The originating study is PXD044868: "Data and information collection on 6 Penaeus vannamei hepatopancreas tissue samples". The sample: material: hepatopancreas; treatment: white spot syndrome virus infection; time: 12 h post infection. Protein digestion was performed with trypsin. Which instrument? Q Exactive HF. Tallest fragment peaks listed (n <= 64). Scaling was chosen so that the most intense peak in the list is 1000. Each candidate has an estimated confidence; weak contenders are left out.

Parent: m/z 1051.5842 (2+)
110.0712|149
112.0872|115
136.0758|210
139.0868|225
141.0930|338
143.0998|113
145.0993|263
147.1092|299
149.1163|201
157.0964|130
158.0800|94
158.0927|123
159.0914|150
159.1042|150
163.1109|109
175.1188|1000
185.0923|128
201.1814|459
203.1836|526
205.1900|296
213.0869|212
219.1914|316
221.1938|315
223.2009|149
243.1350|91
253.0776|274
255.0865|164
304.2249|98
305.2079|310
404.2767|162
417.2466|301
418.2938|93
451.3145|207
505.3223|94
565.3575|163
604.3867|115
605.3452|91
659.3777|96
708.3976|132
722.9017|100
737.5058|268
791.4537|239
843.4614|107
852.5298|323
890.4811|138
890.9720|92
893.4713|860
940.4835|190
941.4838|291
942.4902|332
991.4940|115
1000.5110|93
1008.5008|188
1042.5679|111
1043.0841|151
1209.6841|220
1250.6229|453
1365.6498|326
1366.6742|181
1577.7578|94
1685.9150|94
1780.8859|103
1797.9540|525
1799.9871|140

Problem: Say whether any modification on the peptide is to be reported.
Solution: Yes, modified as follows: an iTRAQ 8-plex tag on the N-terminus and an iTRAQ 8-plex tag on K1.

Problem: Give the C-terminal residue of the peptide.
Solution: Arginine, symbol R.

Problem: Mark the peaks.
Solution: 112.0872 = immonium R-NH3, 158.0927 = y1-NH3, 175.1188 = y1, 417.2466 = y3, 659.3777 = y5, 737.5058 = b1, 843.4614 = b9++, 852.5298 = b2, 893.4713 = y7, 1008.5008 = y8, 1042.5679 = precursor-H2O++, 1043.0841 = precursor-NH3++, 1209.6841 = b5, 1250.6229 = y10, 1365.6498 = y11, 1685.9150 = b9

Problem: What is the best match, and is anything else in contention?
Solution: [iTRAQ8plex]-K[iTRAQ8plex]DLEDSFLELER [0.99]